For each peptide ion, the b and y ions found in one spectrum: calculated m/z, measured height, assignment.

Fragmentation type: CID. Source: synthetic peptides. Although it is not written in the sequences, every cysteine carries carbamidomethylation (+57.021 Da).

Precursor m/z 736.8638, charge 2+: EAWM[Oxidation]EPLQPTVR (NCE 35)
(387.166 : 2) = b3
(472.288 : 100) = y4
(534.202 : 4) = b4
(543.784 : 4) = y9²⁺
(600.346 : 13) = y5
(636.824 : 26) = y10²⁺
(663.244 : 14) = b5
(672.342 : 2) = y11²⁺
(713.430 : 2) = y6
(810.483 : 61) = y7
(873.381 : 6) = b7
(939.526 : 20) = y8
(1001.440 : 40) = b8
(1086.561 : 7) = y9
(1298.609 : 3) = b11

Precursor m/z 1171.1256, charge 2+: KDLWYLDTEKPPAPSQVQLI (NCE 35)
(543.293 : 2) = b4
(653.872 : 1) = y12²⁺
(706.356 : 6) = b5
(784.456 : 11) = y7
(819.440 : 11) = b6
(855.493 : 2) = y8
(934.467 : 23) = b7
(935.473 : 13) = b16²⁺
(952.546 : 4) = y9
(985.007 : 9) = b17²⁺
(1035.515 : 7) = b8
(1049.036 : 6) = b18²⁺
(1049.599 : 100) = y10
(1105.578 : 32) = b19²⁺
(1107.078 : 10) = y19²⁺
(1177.694 : 7) = y11
(1292.652 : 44) = b10
(1306.737 : 5) = y12
(1389.705 : 3) = b11
(1407.784 : 15) = y13
(1522.811 : 10) = y14
(1557.795 : 16) = b13
(1635.895 : 8) = y15
(1798.958 : 4) = y16
(1969.007 : 2) = b17

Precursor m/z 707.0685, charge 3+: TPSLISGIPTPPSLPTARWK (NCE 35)
(286.140 : 2) = b3
(379.719 : 4) = y6²⁺
(399.224 : 8) = b4
(436.261 : 2) = y7²⁺
(512.308 : 15) = b5
(528.303 : 3) = y9²⁺
(576.830 : 73) = y10²⁺
(599.340 : 6) = b6
(627.354 : 4) = y11²⁺
(656.361 : 3) = b7
(661.378 : 2) = y5
(675.880 : 85) = y12²⁺
(732.422 : 10) = y13²⁺
(758.431 : 19) = y6
(760.933 : 45) = y14²⁺
(769.445 : 23) = b8
(804.449 : 100) = y15²⁺
(860.991 : 65) = y16²⁺
(866.498 : 2) = b9
(871.515 : 2) = y7
(917.533 : 11) = y17²⁺
(958.547 : 2) = y8
(961.049 : 16) = y18²⁺
(967.546 : 13) = b10
(1055.600 : 7) = y9
(1152.652 : 4) = y10
(1350.753 : 1) = y12
(1361.767 : 1) = b14

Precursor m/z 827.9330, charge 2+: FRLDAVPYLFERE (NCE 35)
(304.177 : 19) = b2
(400.227 : 4) = b7²⁺
(417.261 : 4) = b3
(433.204 : 2) = y3
(481.758 : 1) = b8²⁺
(526.774 : 1) = y8²⁺
(532.288 : 77) = b4
(538.300 : 3) = b9²⁺
(562.293 : 2) = y9²⁺
(580.273 : 4) = y4
(603.325 : 14) = b5
(611.835 : 3) = b10²⁺
(619.806 : 2) = y10²⁺
(676.348 : 5) = y11²⁺
(693.357 : 7) = y5
(702.393 : 38) = b6
(754.406 : 80) = b12²⁺
(799.446 : 6) = b7
(856.420 : 4) = y6
(953.473 : 71) = y7
(962.509 : 8) = b8
(1052.541 : 15) = y8
(1075.594 : 16) = b9
(1123.578 : 100) = y9
(1222.662 : 10) = b10
(1238.605 : 8) = y10
(1351.689 : 37) = y11